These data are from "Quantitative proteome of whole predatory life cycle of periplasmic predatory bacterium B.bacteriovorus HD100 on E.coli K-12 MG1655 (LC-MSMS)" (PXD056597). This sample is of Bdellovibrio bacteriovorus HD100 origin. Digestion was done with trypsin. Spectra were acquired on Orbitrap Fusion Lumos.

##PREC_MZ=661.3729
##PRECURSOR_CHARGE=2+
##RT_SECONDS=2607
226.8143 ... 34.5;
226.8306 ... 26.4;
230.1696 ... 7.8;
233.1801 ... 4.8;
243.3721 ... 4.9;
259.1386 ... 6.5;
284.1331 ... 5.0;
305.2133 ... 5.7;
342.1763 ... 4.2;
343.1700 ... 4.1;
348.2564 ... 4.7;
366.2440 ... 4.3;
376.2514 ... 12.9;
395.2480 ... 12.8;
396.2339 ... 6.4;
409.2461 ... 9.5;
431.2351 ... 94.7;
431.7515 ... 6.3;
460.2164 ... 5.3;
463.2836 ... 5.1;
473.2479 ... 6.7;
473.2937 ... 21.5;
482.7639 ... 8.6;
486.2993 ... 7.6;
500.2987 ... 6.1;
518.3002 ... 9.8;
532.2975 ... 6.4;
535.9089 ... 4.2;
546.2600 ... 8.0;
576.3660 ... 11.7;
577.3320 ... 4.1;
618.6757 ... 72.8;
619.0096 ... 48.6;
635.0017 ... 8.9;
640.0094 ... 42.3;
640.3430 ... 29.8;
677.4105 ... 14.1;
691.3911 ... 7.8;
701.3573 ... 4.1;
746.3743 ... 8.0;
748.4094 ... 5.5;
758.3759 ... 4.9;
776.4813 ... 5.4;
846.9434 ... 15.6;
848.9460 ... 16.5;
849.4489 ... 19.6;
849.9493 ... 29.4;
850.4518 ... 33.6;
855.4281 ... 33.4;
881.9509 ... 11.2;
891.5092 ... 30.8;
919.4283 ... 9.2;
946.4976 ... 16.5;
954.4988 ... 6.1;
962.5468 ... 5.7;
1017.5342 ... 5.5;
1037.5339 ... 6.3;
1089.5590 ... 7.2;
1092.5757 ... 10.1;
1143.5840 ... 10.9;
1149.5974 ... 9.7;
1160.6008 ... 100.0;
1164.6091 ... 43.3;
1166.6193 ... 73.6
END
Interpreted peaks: 431.2351 (y4), 546.2600 (y5 +D), 746.3743 (y7 +TV), 946.4976 (y9 +SI), 376.2514 (b1 +[+304.2071]-A), 463.2836 (b2 +S), 576.3660 (b3 +I), 677.4105 (b4 +T), 776.4813 (b5 +V), 891.5092 (b6 +D), 962.5468 (b7 +A), 343.1700 (y3-NH3), 348.2564 (a1), 305.2133 (tag ion)
Sequence: [+304.2071]-ASITVDAQGR
P(correct): 99%
Also possible: n/a
Modifications: a TMTpro tag on the N-terminus | Chemical formula: C49[13C]7H97N15[15N]2O19 | Matched intensity: 21% | Backbone bonds with an ion: 7 of 9